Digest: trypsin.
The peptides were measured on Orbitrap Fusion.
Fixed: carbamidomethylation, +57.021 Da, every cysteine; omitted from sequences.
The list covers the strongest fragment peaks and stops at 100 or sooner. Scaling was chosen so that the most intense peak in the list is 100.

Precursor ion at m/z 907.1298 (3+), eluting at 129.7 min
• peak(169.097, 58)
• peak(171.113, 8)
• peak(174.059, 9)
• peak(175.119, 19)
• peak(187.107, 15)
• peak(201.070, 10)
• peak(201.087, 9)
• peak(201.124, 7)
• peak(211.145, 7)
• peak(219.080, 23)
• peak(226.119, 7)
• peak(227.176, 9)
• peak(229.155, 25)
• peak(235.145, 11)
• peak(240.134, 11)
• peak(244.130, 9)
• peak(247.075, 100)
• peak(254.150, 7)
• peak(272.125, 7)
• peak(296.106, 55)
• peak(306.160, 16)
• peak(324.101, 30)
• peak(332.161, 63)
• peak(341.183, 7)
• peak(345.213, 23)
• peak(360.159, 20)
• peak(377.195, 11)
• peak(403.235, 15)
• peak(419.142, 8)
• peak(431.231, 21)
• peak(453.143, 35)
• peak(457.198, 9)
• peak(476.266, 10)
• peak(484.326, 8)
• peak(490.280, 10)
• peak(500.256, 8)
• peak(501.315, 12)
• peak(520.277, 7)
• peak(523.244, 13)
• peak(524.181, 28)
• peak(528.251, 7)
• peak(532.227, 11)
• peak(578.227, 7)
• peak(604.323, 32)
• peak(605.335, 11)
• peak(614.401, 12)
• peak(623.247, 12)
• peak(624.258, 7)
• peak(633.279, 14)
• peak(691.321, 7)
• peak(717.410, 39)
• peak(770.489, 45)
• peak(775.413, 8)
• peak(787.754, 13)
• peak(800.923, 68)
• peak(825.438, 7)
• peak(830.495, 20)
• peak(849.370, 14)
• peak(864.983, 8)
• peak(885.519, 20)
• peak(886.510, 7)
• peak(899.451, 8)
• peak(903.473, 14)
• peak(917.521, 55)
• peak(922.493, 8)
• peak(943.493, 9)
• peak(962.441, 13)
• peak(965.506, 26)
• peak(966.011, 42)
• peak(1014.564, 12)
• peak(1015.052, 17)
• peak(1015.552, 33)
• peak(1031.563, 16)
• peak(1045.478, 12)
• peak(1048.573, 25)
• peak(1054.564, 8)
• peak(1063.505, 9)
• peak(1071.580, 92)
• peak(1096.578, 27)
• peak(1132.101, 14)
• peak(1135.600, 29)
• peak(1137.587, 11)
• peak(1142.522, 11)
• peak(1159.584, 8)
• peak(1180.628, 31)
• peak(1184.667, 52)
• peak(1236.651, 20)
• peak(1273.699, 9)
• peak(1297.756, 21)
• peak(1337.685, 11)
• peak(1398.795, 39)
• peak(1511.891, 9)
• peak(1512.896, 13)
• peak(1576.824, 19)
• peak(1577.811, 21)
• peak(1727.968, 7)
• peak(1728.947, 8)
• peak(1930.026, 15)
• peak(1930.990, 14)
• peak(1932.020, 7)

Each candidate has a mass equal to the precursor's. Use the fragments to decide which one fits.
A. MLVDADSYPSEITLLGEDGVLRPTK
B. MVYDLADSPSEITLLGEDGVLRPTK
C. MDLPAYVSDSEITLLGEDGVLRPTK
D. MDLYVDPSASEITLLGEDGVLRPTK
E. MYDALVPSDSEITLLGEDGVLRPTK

C
Matched fragment ions of the b and y series: 12 for A, 12 for B, 22 for C, 15 for D and 14 for E.

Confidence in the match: 99%
Ion assignments: a2 219.080, b2 247.075, int. DGV 272.125, a3 332.161, y3 345.213, b3 360.159, int. SDSE 419.142, int. PAYV 431.231, a5 500.256, y4 501.315, b5 528.251, y5 614.401, b6 691.321, y7 770.489, y8 885.519, y18++ 965.506, y18++ 13C 966.011, y9 1014.564, y19++ 1015.052, y19++ 13C 1015.552, y10-NH3 1054.564, y10 1071.580, y20++ 1096.578, y21++ 1132.101, y22++ 1180.628, y11 1184.667, y12 1297.756, y13 1398.795, y14 1511.891, y14 13C 1512.896, y16 1727.968, y18 1930.026
Apparently also in the isolation window: CYEAVLDKYPAATTSMSLLNLAMR (3+), giving y1 175.119, y2 306.160, b2 324.101, y3 377.195, b3 453.143, y4 490.280, b4 524.181, y5 604.323, y6 717.410, y7 830.495, y9 1048.573, y10 1135.600, b9 1142.522, y11 1236.651, y15 1576.824